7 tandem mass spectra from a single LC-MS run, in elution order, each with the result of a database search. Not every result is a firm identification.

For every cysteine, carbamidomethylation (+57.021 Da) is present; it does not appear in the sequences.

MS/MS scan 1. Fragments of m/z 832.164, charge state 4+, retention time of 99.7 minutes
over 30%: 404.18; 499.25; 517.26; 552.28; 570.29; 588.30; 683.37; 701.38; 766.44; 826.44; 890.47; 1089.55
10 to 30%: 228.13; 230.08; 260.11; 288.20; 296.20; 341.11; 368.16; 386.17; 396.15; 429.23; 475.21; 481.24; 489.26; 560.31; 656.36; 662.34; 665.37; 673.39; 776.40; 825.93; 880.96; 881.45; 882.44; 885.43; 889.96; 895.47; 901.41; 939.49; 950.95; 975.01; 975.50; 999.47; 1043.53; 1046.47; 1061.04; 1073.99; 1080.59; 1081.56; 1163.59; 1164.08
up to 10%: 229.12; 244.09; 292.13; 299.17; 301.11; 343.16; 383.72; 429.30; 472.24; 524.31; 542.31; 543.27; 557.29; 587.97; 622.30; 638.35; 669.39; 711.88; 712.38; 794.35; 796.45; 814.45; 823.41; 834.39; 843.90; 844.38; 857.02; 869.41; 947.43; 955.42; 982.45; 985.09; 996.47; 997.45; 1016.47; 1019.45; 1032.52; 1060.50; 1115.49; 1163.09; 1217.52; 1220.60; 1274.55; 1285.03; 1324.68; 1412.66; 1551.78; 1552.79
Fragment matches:
y2 +LR: 288.20
y5 +PHF: 669.39
y6 +P: 766.44
y6++: 383.72
y7 +E: 895.47
y9 +GK: 1080.59
y11++ +NE: 662.34
y12++ +V: 711.88
y13 +E: 1551.78
y13++: 776.40
y14++ +V: 825.93
y15++ +Q: 889.96
y16++ +V: 939.49
y17++ +A: 975.01
y18++ +D: 1032.52
y19++ +G: 1061.04
y20++ +G: 1089.55
y21++ +F: 1163.09
b4: 429.23
b5 +L: 542.31
b8 +DNN: 885.43
b9 +N: 999.47
y15-H2O++: 880.96
y15-NH3++: 881.45
b3-H2O: 296.20
b5-H2O: 524.31
b9-NH3: 982.45
int. GGD: 230.08
int. GDA: 244.09
int. AVQ: 299.17
int. NEG: 301.11
int. LDN: 343.16
y12++ iso1: 712.38
y14++ iso1: 826.44
y15++ iso1: 890.47
y17++ iso1: 975.50
y21++ iso1: 1163.59
y13 iso1: 1552.79
Matches:
- LTVDLDNNNFGGDAVQVEVNEGKEPPHFLR selected as M+2 - secure, 98%
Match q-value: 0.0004
Protein: HP domain-containing protein (NEMVEDRAFT_v1g203827, A7RY13)

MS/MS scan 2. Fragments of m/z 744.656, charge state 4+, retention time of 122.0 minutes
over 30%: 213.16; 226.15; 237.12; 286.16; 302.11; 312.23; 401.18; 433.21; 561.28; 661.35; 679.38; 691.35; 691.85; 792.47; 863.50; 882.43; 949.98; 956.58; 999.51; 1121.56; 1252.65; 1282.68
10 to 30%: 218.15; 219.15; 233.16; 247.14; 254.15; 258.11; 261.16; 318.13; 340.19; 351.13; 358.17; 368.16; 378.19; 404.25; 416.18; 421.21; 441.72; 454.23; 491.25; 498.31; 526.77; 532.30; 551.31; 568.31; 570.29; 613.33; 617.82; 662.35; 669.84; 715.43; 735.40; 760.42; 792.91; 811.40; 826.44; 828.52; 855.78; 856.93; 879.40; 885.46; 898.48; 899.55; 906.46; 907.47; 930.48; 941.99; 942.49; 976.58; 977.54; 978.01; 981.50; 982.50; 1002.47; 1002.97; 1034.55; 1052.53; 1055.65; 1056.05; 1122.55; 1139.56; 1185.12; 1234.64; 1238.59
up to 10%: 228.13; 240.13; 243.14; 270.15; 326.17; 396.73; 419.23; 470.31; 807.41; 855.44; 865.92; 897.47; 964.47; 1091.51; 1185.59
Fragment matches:
y2 +AK: 218.15
y4 +SV: 404.25
y5 +Q: 532.30
y6 +E: 661.35
y7 +V: 760.42
y8 +F: 907.47
y14++: 856.93
y15++ +V: 906.46
y16++ +S: 949.98
y17++ +V: 999.51
y18++ +I: 1056.05
y22++: 1282.68
y22+++: 855.44
y24+++ +PK: 930.48
b8: 863.50
b9 +I: 976.58
b17++: 977.54
y15-H2O++: 897.47
int. PVE: 326.17
int. EDR: 401.18
int. PVEQ: 454.23
int. PKPVEQ: 679.38
Matches:
- AIPKPVEQIVSVEDRYELFVEQSVAK selected as M+2 - secure, 99%
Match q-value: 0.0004
Protein: PH domain-containing protein (NEMVEDRAFT_v1g239456, A7RMV2)

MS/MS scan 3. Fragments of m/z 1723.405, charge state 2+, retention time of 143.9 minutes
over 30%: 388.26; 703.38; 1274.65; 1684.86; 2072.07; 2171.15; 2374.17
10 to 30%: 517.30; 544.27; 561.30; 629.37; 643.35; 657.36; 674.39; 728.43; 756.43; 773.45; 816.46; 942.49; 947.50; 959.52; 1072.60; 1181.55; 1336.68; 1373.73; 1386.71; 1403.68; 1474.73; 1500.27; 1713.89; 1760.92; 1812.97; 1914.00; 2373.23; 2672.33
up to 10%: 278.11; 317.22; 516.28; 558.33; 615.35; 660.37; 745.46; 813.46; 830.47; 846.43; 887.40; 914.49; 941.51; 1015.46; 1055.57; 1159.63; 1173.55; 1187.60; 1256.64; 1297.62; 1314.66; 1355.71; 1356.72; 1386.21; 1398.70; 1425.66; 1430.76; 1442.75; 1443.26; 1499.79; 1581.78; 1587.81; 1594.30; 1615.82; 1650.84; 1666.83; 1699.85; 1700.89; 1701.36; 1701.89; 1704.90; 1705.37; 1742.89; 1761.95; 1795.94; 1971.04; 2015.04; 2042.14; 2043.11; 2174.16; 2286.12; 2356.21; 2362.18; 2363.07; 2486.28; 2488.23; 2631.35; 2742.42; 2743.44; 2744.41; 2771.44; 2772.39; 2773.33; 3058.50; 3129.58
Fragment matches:
y3 +GIK: 317.22
y4 +A: 388.26
y5 +E: 517.30
y6 +W: 703.38
y7 +L: 816.46
y8 +M: 947.50
y12: 1403.68
y13 +A: 1474.73
y14 +I: 1587.81
y15 +P: 1684.86
y16 +K: 1812.97
y17 +T: 1914.00
y18 +T: 2015.04
y19 +G: 2072.07
y22 +SDV: 2373.23
y23 +I: 2486.28
y25 +GE: 2672.33
y25++: 1336.68
y26 +V: 2771.44
y26++: 1386.21
y27++ +L: 1442.75
y28++ +N: 1499.79
b5: 561.30
b6 +L: 674.39
b7 +V: 773.45
b8 +G: 830.47
b9 +E: 959.52
b10 +I: 1072.60
b11 +S: 1159.63
b12 +D: 1274.65
b13 +V: 1373.73
b14 +G: 1430.76
b17 +TTK: 1760.92
b19 +PI: 1971.04
b20 +A: 2042.14
b21 +E: 2171.15
b26: 2742.42
y15-H2O: 1666.83
y16-NH3: 1795.94
y22-NH3: 2356.21
b5-NH3: 544.27
b6-NH3: 657.36
b7-NH3: 756.43
b8-NH3: 813.46
b9-H2O: 941.51
b9-NH3: 942.49
b10-NH3: 1055.57
b12-H2O: 1256.64
b13-H2O: 1355.71
b13-NH3: 1356.72
b16-NH3: 1615.82
a7: 745.46
precursor-H2O++: 1713.89
int. YN: 278.11
y26++ iso1: 1386.71
b26 iso1: 2743.44
Matches:
- LGLYNLVGEISDVGTTKPIAEPTEMLWEAGIK selected as M+1 - secure, 99%
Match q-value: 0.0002
Protein: Amidohydrolase 3 domain-containing protein (NEMVEDRAFT_v1g237634, A7T0L2)

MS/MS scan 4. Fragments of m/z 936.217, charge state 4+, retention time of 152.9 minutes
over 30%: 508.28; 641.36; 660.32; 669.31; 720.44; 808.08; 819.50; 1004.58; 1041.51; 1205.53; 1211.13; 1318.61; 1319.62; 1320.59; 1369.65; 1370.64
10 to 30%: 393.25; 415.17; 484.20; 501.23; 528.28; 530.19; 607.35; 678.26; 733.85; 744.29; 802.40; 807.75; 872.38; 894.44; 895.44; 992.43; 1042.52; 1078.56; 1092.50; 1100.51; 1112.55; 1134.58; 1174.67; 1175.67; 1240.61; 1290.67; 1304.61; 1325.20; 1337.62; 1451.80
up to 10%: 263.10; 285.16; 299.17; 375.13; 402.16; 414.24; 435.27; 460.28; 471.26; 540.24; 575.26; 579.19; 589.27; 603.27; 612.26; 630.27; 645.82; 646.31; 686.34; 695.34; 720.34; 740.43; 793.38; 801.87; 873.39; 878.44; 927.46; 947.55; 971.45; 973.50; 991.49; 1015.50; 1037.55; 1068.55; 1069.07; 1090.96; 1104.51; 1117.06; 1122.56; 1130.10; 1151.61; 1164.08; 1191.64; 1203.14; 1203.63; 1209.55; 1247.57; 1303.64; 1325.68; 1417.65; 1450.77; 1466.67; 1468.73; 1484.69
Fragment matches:
y3 +FVK: 393.25
y4 +D: 508.28
y5 +V: 607.35
y6 +L: 720.44
y7 +V: 819.50
y8 +Q: 947.55
y9 +G: 1004.58
y11 +GL: 1174.67
y22++: 1211.13
y22+++: 807.75
b5: 579.19
b6 +V: 678.26
b9 +KDA: 992.43
b12 +VGG: 1205.53
b12++: 603.27
b13 +L: 1318.61
b23++: 1209.55
int. GQV: 285.16
int. LGQ: 299.17
int. AVKD: 414.24
int. PGME: 415.17
int. PGMED: 530.19
y22+++ iso1: 808.08
y11 iso1: 1175.67
b13 iso1: 1319.62
Matches:
- MSCEAVKDAVGGLPGMEDVDKVEFGLGQVLVDFVK selected as M+3 - probable, 90%
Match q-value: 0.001
Protein: Nicotinamide N-methyltransferase (NEMVEDRAFT_v1g209258, A7SAG4)

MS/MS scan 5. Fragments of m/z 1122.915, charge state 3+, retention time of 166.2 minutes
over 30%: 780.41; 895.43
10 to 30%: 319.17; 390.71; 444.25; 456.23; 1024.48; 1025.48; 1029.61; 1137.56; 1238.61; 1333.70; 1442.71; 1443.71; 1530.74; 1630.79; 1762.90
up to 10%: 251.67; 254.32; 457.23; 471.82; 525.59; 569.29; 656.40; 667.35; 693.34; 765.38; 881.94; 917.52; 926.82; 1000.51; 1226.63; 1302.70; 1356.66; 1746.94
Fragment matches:
y3 +SGR: 319.17
y4 +H: 456.23
y7 +PQV: 780.41
y7++: 390.71
y8 +D: 895.43
y9 +E: 1024.48
y10 +L: 1137.56
y10++: 569.29
y11 +T: 1238.61
y12++ +F: 693.34
y13 +G: 1442.71
y14++ +S: 765.38
y15 +T: 1630.79
b4: 444.25
b6 +LV: 656.40
b9 +M[Oxidation]LL: 1029.61
b24-NH3++: 1333.70
y9 iso1: 1025.48
y13 iso1: 1443.71
Matches:
- SLKDLVM[Oxidation]LLYETSLLTSGFTLEDPQVHSGR selected as M+1 - probable, 90%
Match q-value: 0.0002
Protein: Histidine kinase/HSP90-like ATPase domain-containing protein (NEMVEDRAFT_v1g178640, A7RJ66)

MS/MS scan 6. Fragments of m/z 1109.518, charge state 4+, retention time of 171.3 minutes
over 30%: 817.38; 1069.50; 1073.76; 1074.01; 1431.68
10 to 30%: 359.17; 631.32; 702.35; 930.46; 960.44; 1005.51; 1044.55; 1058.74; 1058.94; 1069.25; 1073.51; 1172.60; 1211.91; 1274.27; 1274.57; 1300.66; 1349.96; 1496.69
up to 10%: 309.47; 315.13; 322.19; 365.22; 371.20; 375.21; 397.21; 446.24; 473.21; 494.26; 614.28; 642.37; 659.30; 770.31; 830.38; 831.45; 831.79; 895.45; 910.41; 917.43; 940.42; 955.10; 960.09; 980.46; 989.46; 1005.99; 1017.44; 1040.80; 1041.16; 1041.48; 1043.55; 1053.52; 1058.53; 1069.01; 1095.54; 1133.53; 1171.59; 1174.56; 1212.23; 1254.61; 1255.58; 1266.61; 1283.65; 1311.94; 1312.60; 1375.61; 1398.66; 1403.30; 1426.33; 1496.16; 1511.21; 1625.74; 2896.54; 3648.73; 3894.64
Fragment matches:
y3 +AFK: 365.22
y4 +E: 494.26
y5 +H: 631.32
y6 +A: 702.35
y7 +D: 817.38
y8 +L: 930.46
y9 +L: 1043.55
y10 +E: 1172.60
y11 +Q: 1300.66
y20++: 1171.59
y33+++: 1311.94
y34+++ +N: 1349.96
y36++++ +PF: 1073.76
y11-NH3: 1283.65
y9 iso1: 1044.55
y36++++ iso1: 1074.01
Matches:
- AAPFNN[Deamidated]WLESAREDLMDMFSVHTVEEIQELLDAHEAFK selected as M+1 - uncertain, 40%
- AAPFN[Deamidated]NWLESAREDLMDMFSVHTVEEIQELLDAHEAFK selected as M+1 - outside chance, 35%
- AAPFNNWLESAREDLMDMFSVHTVEEIQELLDAHEAFK selected as M+2 - outside chance, 10%

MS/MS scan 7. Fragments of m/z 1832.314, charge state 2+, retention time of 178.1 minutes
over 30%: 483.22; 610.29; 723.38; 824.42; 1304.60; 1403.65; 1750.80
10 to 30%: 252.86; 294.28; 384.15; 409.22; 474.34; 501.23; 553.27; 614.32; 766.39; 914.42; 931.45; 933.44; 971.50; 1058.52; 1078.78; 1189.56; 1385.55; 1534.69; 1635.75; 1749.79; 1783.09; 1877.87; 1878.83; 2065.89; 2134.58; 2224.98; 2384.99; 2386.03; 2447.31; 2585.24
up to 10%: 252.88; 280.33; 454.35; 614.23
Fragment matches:
y3 +SFR: 409.22
y5 +GS: 553.27
y6 +G: 610.29
y7 +L: 723.38
y8 +T: 824.42
y9 +F: 971.50
y10 +S: 1058.52
y11 +M: 1189.56
y12 +D: 1304.60
y13 +V: 1403.65
y14 +M: 1534.69
y15 +T: 1635.75
y16 +N: 1749.79
y17 +Q[Deamidated]: 1878.83
y20 +CSV: 2224.98
y21 +C: 2384.99
b5: 501.23
b6 +I: 614.32
b4-H2O: 384.15
b5-H2O: 483.22
b9-H2O: 931.45
y16 iso1: 1750.80
Matches:
- DAQSVISTFESLCCSVQ[Deamidated]NTMVDMSFTLGGSSFR selected as M+1 - uncertain, 55%
- DAQSVISTFESLCCSVQN[Deamidated]TMVDMSFTLGGSSFR selected as M+1 - outside chance, 30%
Protein: Uncharacterized protein (NEMVEDRAFT_v1g243369, A7S7F4)

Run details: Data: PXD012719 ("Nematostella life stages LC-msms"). The origin of the sample is Nematostella vectensis. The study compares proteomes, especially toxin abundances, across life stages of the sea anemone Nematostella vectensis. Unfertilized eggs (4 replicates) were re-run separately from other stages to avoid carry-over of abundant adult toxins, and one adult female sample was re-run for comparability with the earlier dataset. The protease here was trypsin. Instrument: Q Exactive, HCD.